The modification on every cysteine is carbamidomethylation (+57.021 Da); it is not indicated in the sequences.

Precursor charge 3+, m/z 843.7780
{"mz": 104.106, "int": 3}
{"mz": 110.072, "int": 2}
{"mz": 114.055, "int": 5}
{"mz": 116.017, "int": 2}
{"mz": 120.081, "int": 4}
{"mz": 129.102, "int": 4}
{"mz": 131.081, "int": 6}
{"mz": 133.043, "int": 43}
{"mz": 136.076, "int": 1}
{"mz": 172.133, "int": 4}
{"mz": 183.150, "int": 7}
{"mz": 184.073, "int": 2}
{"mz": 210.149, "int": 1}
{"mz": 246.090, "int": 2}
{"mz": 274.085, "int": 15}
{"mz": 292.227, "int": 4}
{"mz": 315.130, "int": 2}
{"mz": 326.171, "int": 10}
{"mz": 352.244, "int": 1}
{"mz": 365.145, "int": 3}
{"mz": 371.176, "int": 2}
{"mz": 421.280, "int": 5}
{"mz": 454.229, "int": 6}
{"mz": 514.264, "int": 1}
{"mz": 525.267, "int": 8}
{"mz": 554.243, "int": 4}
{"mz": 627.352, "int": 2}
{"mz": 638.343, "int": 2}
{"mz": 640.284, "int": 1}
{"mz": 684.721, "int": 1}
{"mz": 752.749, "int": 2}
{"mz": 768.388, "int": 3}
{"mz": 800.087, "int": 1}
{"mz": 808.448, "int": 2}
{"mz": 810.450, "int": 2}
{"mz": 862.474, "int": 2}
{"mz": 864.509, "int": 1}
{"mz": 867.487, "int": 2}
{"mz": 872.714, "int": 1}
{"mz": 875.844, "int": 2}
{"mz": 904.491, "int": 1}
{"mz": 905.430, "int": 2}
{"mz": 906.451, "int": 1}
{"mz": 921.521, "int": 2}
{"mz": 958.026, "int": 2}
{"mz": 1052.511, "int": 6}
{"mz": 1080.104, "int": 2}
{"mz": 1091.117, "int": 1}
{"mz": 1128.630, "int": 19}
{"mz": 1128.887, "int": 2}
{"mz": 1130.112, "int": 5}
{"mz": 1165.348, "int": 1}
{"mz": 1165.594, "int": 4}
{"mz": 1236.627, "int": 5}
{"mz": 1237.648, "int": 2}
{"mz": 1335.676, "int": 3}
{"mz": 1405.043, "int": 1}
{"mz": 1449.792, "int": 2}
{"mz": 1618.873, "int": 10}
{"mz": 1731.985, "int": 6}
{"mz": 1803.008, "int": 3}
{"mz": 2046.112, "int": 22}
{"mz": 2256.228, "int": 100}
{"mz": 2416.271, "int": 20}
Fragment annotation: 110.072 immonium H; 114.055 b1; 120.081 immonium F; 133.043 immonium C(cam); 136.076 immonium Y; 246.090 a2; 274.085 b2; 315.130 int(DQA); 326.171 int(PLD); 371.176 int(CPL); 454.229 int(PLDQ); 525.267 int(PLDQA); 640.284 y6; 752.749 y21^3; 768.388 y7; 905.430 y8; 1052.511 y9; 1080.104 y20^2; 1128.630 y21^2; 1165.594 y10; 1236.627 y11; 1618.873 y15; 1731.985 y16; 1803.008 y17; 2046.112 y19; 2256.228 y21; 2416.271 y22
Putative peptide: (ac)-ACPLDQAIGLLVAIFHKYSGKEG
Match confidence: 99%
Chemical formula: C115H181N29O33S
Calculated monoisotopic mass: 2528.3097 Da
Share of listed intensity explained: 77%
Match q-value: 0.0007
Protein match: Protein S100-A6 (S100a6, P14069)
Protein positions: 2-24
Observed mass: 2528.312 Da

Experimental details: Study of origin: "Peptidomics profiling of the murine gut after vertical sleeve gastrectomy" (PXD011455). Species sampled: Mus musculus. Tissue homogenised in 6M guanidine HCl, proteins precipitated with 80% acetonitrile, HLB micro-elution SPE, reduction and alkylation; nano and normal flow LC-MS/MS on Ultimate 3000 with Q Exactive Plus, data-dependent acquisition, intact peptide search. Sample conditions: extract: 80% acetonitrile supernatant, HLB solid phase extraction, reduced and alkylated peptides. Digestion: none; peptides measured without protease treatment.